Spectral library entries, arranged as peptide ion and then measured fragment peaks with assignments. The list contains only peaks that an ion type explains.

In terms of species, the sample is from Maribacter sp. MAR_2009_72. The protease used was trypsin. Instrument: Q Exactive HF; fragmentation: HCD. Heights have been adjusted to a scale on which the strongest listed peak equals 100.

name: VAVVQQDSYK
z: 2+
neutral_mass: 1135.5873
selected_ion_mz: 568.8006
MZ: [84.081,129.102,130.086,143.117,147.113,171.112,270.181,640.292,751.325,768.353,867.422,966.483,1037.530]
abundance: [37,56,29,57,41,100,46,25,29,44,52,31,16]
ion: ["imm. K-NH3","y1-H2O","y1-NH3","a2","y1","b2","b3","y5","y6-NH3","y6","y7","y8","y9"]
Certainty: 0.99

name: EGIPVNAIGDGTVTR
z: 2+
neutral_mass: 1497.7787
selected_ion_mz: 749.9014
MZ: [169.060,169.133,175.119,186.087,187.071,197.128,214.118,272.160,311.171,382.208,478.266,495.291,533.302,591.806,600.321,648.334,705.350,818.434,889.472,1003.515,1102.583,1199.635]
abundance: [8,54,10,9,27,37,17,34,30,41,8,13,42,8,71,8,100,53,34,95,17,77]
ion: ["b2-H2O","internal PV-CO","y1","internal NA","b2","internal PV","internal VN","a3","internal PVN","internal PVNA","b5-H2O","internal PVNAI","y5","y12-NH3++","y12++","y6","y7","y8","y9","y10","y11","y12"]
Certainty: 0.90

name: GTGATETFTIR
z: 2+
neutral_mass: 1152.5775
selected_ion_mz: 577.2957
MZ: [86.097,131.081,141.066,159.076,175.119,198.087,215.138,216.098,230.114,259.140,287.134,389.251,425.227,536.316,637.365,766.407,867.456,938.494,995.515]
abundance: [32,40,21,34,33,69,16,17,13,26,14,25,19,37,88,64,100,17,48]
ion: ["imm. L/I","a2","b2-H2O","b2","y1","b3-H2O","internal TI","b3","internal TGA","a4","b4","y3","y7-H2O++","y4","y5","y6","y7","y8","y9"]
Certainty: 0.99